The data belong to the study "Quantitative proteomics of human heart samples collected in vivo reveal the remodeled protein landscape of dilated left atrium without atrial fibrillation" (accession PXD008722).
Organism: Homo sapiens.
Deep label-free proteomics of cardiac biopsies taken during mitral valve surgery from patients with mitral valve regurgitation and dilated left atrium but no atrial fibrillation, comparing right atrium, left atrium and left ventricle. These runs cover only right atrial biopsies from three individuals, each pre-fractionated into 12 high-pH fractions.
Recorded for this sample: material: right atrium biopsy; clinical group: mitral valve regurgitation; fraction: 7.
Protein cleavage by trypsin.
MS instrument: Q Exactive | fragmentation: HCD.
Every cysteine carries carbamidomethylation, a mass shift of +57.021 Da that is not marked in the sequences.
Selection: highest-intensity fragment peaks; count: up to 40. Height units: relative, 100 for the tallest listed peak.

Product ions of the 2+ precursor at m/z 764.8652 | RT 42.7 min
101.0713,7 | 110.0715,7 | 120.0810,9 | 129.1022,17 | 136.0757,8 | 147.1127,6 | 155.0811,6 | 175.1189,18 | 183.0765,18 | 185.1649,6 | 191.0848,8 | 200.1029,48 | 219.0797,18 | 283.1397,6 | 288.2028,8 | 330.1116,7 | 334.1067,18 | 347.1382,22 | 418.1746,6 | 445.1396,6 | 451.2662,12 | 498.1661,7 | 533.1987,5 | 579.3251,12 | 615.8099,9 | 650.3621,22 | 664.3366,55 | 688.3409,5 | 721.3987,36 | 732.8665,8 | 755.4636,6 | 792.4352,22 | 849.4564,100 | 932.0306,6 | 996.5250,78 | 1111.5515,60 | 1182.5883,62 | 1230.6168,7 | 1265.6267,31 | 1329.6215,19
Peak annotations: 175.1189 is y1 | 288.2028 is y2 | 451.2662 is y3 | 579.3251 is y4 | 650.3621 is y5 | 721.3987 is y6 | 792.4352 is y7 | 849.4564 is y8 | 996.5250 is y9 | 1111.5515 is y10 | 1182.5883 is y11 | 1329.6215 is y12 | 200.1029 is b2 | 347.1382 is b3 | 418.1746 is b4 | 533.1987 is b5 | 1265.6267 is y12-CH4SO | 183.0765 is b2-NH3 | 283.1397 is b3-CH4SO | 330.1116 is b3-NH3 | 732.8665 is precursor-CH4SO++ | 191.0848 is int. M[Oxidation]A-CO | 219.0797 is int. M[Oxidation]A | 334.1067 is int. M[Oxidation]AD | 101.0713 is imm Q | 120.0810 is imm F | 136.0757 is imm Y
Candidate: AQM[Oxidation]ADFGAAAQYLR (almost certain, 99%)
Modified residues: oxidation on M3 | Chemical formula: C66H101N19O21S | Calculated monoisotopic mass: 1527.7140 Da | Error: +1.2 ppm | Intensity explained: 82% | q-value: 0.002 | Source protein: Myosin-6 (MYH6, P13533) | Protein positions: 4-17 | Precursor neutral mass: 1527.716 Da | Stretches of unproven order: A1-Q2